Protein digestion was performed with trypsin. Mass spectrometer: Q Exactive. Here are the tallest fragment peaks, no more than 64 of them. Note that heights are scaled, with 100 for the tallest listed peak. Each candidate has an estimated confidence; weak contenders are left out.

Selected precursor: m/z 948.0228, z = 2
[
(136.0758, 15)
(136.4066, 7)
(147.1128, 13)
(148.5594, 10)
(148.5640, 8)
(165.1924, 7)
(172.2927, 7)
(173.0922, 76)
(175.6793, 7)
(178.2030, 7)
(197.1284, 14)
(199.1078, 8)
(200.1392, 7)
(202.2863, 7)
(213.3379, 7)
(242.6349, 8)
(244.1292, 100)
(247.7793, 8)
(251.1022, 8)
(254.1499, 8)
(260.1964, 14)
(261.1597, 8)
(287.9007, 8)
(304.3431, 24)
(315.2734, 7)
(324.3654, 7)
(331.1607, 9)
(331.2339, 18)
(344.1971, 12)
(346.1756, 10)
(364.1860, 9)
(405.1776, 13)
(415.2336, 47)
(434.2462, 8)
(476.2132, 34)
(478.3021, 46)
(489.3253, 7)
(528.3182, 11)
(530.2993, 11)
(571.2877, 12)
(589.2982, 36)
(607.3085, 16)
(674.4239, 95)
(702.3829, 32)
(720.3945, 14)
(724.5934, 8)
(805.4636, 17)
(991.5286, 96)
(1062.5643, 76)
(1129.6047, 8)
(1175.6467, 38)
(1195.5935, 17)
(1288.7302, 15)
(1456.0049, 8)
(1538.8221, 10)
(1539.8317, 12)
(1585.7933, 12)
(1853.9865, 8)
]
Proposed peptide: TAALSYLIAGEMPVFALK
P(correct): 99%
Not ruled out: none
Chemical formula: C89H143N19O24S; Calculated mass: 1894.0274 Da; Error: +1.9 ppm; Backbone bonds with an ion: 13 of 17; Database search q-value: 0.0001; Neutral mass: 1894.031 Da; Order taken from the database: T1-A2, S5-Y6, G10-E11, P13-V14
Matched peaks: 136.08 immonium Y, 147.11 y1, 173.09 b2, 197.13 internal PV, 244.13 b3, 251.10 internal SY, 260.20 y2, 331.23 y3, 344.20 internal PVF, 346.18 internal LSY-H2O, 364.19 internal LSY, 415.23 internal PVFA, 478.30 y4, 528.32 internal PVFAL, 589.30 b6-H2O, 607.31 b6, 674.42 y6, 702.38 b7-H2O, 720.39 b7, 805.46 y7, 991.53 y9, 1062.56 y10, 1175.65 y11, 1288.73 y12, 1538.82 y14, 1539.83 y14 13C